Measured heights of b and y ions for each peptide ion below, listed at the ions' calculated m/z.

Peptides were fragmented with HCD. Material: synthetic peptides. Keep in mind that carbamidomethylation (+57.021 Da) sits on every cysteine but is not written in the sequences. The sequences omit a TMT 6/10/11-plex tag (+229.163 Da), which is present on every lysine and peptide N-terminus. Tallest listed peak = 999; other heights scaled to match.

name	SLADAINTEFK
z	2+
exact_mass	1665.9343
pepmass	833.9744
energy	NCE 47
Masse 616.35 Int. 999 = b4
Masse 317.20 Int. 889 = b1
Masse 430.29 Int. 350 = b2
Masse 376.28 Int. 260 = y1
Masse 687.39 Int. 260 = b5
Masse 501.32 Int. 180 = b3
Masse 523.34 Int. 160 = y2
Masse 800.47 Int. 50 = b6
Masse 652.39 Int. 40 = y3
Masse 753.43 Int. 30 = y4
Masse 914.51 Int. 30 = b7
Masse 867.48 Int. 20 = y5

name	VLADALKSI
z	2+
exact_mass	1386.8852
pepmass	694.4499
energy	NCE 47
Masse 628.39 Int. 999 = b4
Masse 329.24 Int. 879 = b1
Masse 699.42 Int. 410 = b5
Masse 442.32 Int. 400 = b2
Masse 576.39 Int. 250 = y3
Masse 513.36 Int. 180 = b3
Masse 760.51 Int. 150 = y5
Masse 812.51 Int. 120 = b6
Masse 689.48 Int. 70 = y4
Masse 946.58 Int. 70 = y7
Masse 1059.66 Int. 60 = y8
Masse 585.39 Int. 50 = b7^2+
Masse 875.54 Int. 50 = y6

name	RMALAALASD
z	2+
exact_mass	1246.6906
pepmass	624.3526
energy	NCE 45
Masse 386.74 Int. 999 = b5^2+
Masse 422.26 Int. 769 = b6^2+
Masse 772.47 Int. 599 = b5
Masse 843.51 Int. 539 = b6
Masse 221.08 Int. 420 = y2
Masse 701.43 Int. 260 = b4
Masse 134.04 Int. 220 = y1
Masse 478.80 Int. 160 = b7^2+
Masse 588.35 Int. 130 = b3
Masse 386.27 Int. 120 = b1
Masse 517.31 Int. 50 = b2
Masse 956.59 Int. 50 = b7
Masse 292.11 Int. 30 = y3
Masse 514.32 Int. 20 = b8^2+